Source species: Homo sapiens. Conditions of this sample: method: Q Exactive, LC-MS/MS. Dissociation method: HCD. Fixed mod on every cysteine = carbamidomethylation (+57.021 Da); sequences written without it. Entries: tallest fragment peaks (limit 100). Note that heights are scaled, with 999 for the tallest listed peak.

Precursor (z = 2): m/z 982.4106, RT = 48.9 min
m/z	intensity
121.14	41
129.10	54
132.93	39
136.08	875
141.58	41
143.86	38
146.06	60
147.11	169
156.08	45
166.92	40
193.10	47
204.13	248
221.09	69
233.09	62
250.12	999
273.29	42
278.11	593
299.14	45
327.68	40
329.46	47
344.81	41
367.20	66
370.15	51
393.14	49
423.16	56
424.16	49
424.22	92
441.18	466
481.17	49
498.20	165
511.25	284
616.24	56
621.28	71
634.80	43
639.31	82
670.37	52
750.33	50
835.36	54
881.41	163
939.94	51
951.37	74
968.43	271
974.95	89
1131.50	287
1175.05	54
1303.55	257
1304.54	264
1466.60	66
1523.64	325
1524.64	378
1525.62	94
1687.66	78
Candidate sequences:
1. NYYGYGDYSNQQSGYGK - 0.99
Modified residues: none
Molecular formula: C87H114N22O31
Theoretical neutral mass: 1962.8020 Da
Explained intensity: 82%
Bonds covered: 13 of 16
Measured neutral mass: 1962.807 Da
Peaks accounted for: 129.10: y1-H2O | 136.08: immonium Y | 147.11: y1 | 193.10: internal YG-CO | 204.13: y2 | 221.09: internal YG | 250.12: a2 | 278.11: b2 | 367.20: y3 | 393.14: internal GYGD | 423.16: b3-H2O | 424.22: y4 | 441.18: b3 | 481.17: b4-NH3 | 498.20: b4 | 511.25: y5 | 639.31: y6 | 750.33: y7-NH3 | 881.41: y8 | 968.43: y9 | 1131.50: y10 | 1303.55: y12 | 1304.54: y12+i | 1466.60: y13 | 1523.64: y14 | 1524.64: y14+i